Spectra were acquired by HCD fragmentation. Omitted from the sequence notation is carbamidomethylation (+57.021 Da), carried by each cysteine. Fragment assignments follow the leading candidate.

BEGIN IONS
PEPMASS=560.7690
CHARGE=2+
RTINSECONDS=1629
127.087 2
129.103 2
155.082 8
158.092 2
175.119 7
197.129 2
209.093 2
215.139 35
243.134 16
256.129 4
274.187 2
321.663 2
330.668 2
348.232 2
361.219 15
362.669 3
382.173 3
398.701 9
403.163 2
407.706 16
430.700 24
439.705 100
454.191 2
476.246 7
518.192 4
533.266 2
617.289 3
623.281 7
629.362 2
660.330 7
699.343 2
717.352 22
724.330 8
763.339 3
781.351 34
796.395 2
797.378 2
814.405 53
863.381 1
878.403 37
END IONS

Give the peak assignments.
y1 +R: 175.119
y2 +V: 274.187
y3 +S: 361.219
y4 +D: 476.246
y5 +M[Oxidation]: 623.281
y6 +T: 724.330
y6^2+: 362.669
y7 +G: 781.351
y8 +P: 878.403
y8^2+: 439.705
b2 +LE: 243.134
y1-NH3: 158.092
y6-CH4SO: 660.330
y6-CH4SO^2+: 330.668
y7-CH4SO: 717.352
y7-H2O: 763.339
y7-H2O^2+: 382.173
y8-CH4SO: 814.405
y8-CH4SO^2+: 407.706
y8-H2O^2+: 430.700
a2: 215.139
int. PG-CO: 127.087
int. PG: 155.082
int. PGT: 256.129
int. PGTM[Oxidation]: 403.163
int. PGTM[Oxidation]D: 518.192

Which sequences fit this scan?
LEPGTM[Oxidation]DSVR
Certainty: very strong

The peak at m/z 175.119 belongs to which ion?
m/z 175.119 is assigned as y1, that is, the last residue (R), charge 1+.

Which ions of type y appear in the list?
y1, y2, y3, y4, y5, y6, y7 and y8.

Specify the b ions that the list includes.
b2.